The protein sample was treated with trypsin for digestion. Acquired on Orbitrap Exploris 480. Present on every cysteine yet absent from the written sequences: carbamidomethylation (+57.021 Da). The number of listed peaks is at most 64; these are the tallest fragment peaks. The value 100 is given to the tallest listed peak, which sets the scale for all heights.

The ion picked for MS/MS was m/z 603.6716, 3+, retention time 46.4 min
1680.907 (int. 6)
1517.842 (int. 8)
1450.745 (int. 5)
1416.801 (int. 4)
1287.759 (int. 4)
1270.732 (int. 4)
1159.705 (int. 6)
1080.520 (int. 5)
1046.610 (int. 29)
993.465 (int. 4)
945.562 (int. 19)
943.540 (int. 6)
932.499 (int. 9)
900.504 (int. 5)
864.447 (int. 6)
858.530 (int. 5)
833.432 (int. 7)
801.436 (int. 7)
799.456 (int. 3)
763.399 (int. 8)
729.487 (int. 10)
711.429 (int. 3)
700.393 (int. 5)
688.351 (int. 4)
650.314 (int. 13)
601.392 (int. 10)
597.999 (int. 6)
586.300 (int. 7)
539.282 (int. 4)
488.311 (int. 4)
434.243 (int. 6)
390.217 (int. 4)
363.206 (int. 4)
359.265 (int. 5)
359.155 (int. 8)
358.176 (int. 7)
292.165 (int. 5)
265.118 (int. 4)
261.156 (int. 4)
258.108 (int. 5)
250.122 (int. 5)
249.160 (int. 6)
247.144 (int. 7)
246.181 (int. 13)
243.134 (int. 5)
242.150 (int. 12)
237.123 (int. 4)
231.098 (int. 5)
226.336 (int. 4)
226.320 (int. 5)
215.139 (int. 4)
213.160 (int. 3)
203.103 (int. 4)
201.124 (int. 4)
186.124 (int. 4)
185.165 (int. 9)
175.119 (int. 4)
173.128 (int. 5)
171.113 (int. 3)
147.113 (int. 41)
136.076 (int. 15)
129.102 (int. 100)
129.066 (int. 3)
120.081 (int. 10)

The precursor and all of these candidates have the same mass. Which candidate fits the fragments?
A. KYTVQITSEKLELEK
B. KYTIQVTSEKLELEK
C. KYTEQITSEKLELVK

Answer C: KYTEQITSEKLELVK. Match counts for b and y ions: 5 for A, 5 for B and 19 for C.

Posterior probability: 0.99
Peak labels: 129.102 y1-18, 147.113 y1, 1046.610 y9, 945.562 y8, 136.076 imm. Y, 246.181 y2, 650.314 b5, 242.150 int. QI, 601.392 y5, 729.487 y6, 185.165 int. LV-28, 763.399 b6, 359.155 int. TEQ, 1517.842 y13, 1680.907 y14, 597.999 p-17^3, 864.447 b7, 231.098 int. TE, 858.530 y7, 1450.745 b12, 1080.520 b9, 700.393 y12-17^2, 292.165 b2, 243.134 int. LE, 258.108 int. EQ, 359.265 y3, 203.103 int. TE-28, 1287.759 y11, 1270.732 y11-17, 1416.801 y12, 488.311 y4, 237.123 int. YT-28, 215.139 int. IT, 265.118 int. YT, 213.160 int. LV